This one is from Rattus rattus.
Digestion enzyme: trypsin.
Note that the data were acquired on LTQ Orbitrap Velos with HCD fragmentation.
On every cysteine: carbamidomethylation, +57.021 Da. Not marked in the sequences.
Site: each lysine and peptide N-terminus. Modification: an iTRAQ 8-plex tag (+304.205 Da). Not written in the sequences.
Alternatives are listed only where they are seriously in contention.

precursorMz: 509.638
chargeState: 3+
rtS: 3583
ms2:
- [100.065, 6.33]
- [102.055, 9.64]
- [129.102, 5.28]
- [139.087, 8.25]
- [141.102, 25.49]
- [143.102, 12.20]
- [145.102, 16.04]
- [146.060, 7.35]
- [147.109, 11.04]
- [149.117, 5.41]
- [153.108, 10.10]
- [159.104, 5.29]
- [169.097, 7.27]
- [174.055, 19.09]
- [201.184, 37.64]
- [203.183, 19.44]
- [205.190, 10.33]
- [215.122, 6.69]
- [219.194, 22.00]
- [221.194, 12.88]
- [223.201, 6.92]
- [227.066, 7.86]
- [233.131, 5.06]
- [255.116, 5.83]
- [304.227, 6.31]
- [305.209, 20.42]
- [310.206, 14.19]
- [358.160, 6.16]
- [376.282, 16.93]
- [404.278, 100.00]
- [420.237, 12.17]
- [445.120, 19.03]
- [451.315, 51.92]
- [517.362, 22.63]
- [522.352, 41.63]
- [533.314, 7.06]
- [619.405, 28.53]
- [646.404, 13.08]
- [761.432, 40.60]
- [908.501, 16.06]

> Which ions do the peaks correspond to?
102.055 (immonium E), 141.102 (int(PA-CO)), 169.097 (int(PA)), 305.209 (intact tag), 310.206 (y3 2+), 358.160 (int(IED)), 376.282 (a1), 404.278 (b1), 451.315 (y1), 517.362 (b2), 522.352 (y2), 619.405 (y3), 646.404 (b3), 761.432 (b4), 908.501 (b5)

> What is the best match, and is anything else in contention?
VIEDFPAK
Match confidence: 99%

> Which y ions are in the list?
y1, y2 and y3.

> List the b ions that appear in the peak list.
b1, b2, b3, b4 and b5.

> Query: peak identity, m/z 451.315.
The peak at m/z 451.315 is y1: the last residue (K), charge 1+.